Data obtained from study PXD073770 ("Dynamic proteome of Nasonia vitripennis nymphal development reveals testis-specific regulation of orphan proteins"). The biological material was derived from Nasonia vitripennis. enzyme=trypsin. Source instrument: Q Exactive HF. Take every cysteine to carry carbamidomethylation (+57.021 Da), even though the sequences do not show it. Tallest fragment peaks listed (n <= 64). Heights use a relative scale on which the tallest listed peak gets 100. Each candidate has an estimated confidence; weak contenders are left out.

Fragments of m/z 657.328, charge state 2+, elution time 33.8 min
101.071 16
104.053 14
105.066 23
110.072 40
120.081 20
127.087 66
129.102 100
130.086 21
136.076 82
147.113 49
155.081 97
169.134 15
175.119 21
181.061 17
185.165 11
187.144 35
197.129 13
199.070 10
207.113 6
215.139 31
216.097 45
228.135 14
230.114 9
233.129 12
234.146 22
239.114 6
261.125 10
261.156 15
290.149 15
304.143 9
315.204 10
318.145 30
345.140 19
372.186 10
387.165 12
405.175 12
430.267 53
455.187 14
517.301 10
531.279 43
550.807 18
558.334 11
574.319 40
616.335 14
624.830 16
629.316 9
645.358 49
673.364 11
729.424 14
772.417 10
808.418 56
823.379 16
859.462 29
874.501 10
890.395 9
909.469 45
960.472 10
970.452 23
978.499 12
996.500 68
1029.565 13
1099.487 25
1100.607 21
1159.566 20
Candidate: GPYSTYAGSPVSK, probable
Modifications: none; Matched intensity: 60%; Bonds covered: 10 of 12; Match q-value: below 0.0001; Protein: Ribonucleoside-diphosphate reductase (A0A7M7PXA7); Residues: 558-570; Residues the ladder does not order: G1-P2, P10-V11
Fragment annotation:
101.071 16 ?
104.053 14 ?
105.066 23 ?
110.072 40 ?
120.081 20 ?
127.087 66 a2
129.102 100 y1-H2O
130.086 21 y1-NH3
136.076 82 Imm-Y
147.113 49 y1
155.081 97 b2
169.134 15 int PV-CO
175.119 21 ?
181.061 17 ?
185.165 11 ?
187.144 35 ?
197.129 13 int PV
199.070 10 ?
207.113 6 ?
215.139 31 ?
216.097 45 int AGS
228.135 14 ?
230.114 9 ?
233.129 12 int PY-CO
234.146 22 y2
239.114 6 ?
261.125 10 int PY
261.156 15 ?
290.149 15 a3
304.143 9 ?
315.204 10 y3-H2O
318.145 30 b3
345.140 19 ?
372.186 10 ?
387.165 12 b4-H2O
405.175 12 b4
430.267 53 y4
455.187 14 ?
517.301 10 y5
531.279 43 ?
550.807 18 ?
558.334 11 ?
574.319 40 y6
616.335 14 ?
624.830 16 ?
629.316 9 ?
645.358 49 y7
673.364 11 ?
729.424 14 ?
772.417 10 ?
808.418 56 y8
823.379 16 ?
859.462 29 ?
874.501 10 ?
890.395 9 ?
909.469 45 y9
960.472 10 ?
970.452 23 ?
978.499 12 y10-H2O
996.500 68 y10
1029.565 13 ?
1099.487 25 ?
1100.607 21 ?
1159.566 20 y11
Apparently also in the isolation window: TLAGLSVDGKPTR, charge 2, m/z 657.87; its peaks: y1 175.119, b2 215.139, y5 558.334, y6 673.364, y8 859.462, y10 1029.565, y11 1100.607